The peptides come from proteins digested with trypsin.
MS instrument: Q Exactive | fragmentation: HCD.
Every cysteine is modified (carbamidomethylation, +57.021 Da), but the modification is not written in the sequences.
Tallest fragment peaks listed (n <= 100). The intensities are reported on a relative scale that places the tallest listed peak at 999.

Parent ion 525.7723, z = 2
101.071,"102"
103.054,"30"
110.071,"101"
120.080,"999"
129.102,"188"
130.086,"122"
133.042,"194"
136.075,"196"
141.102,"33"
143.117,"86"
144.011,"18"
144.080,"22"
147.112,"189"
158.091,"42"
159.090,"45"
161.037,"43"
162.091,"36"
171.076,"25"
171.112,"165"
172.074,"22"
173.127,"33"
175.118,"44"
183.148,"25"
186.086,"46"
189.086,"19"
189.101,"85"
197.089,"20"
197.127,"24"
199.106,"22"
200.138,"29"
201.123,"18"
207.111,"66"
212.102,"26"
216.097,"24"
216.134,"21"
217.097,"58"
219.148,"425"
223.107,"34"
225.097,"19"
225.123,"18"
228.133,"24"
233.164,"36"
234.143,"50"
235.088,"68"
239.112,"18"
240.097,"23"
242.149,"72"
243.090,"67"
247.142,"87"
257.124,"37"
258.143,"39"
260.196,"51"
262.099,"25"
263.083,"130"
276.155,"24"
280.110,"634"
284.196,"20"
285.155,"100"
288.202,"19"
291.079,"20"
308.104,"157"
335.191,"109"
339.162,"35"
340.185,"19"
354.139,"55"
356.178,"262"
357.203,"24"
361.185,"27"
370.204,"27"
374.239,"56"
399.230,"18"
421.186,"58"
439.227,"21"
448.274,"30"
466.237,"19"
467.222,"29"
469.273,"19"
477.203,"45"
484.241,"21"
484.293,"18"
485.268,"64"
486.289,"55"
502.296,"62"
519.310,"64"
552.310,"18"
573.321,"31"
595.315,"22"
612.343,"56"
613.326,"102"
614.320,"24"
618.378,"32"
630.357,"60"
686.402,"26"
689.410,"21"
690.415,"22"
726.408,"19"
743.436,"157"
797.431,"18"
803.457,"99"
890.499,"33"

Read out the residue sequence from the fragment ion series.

Precursor: m/z 525.7723; charge: 2+; neutral mass: 1049.530 Da.

y ladder, starting at 19.018 for water plus a proton, read from the C-terminus:
y1 147.112: +128.094 = K
y2 260.196: +113.084 = L/I
y3 374.239: +114.043 = N
y4 502.296: +128.057 = Q
y5 630.357: +128.061 = Q
y6 743.436: +113.079 = L/I
y7 890.499: +147.063 = F
Difference between MH+ and the last y ion: 160.04 = C(+57.02)

b-ion series, N-terminus onward, starting at 1.007 (a proton):
b2 308.104: +307.097 = possibly C(+57.02) + F (order not shown)
b3 421.186: +113.082 = L/I

Peptide: CFLQQNLK | calculated mass: 1049.533 Da. The masses do not tell L from I, so that choice is not read from the ladders.

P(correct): 0.99
Matched peaks: 120.080 [imm(F)]; 280.110 [a2]; 133.042 [a1]; 147.112 [y1]; 129.102 [y1-H2O]; 743.436 [y6]; 308.104 [b2]; 130.086 [y1-NH3]; 101.071 [imm(Q)]; 613.326 [y5-NH3]; 242.149 [internal LQ]; 485.268 [y4-NH3]; 502.296 [y4]; 630.357 [y5]; 421.186 [b3]; 374.239 [y3]; 260.196 [y2]; 257.124 [internal QQ]; 890.499 [y7]; 200.138 [internal NL-CO]; 370.204 [internal LQQ]; 228.133 [internal NL]; 726.408 [y6-NH3]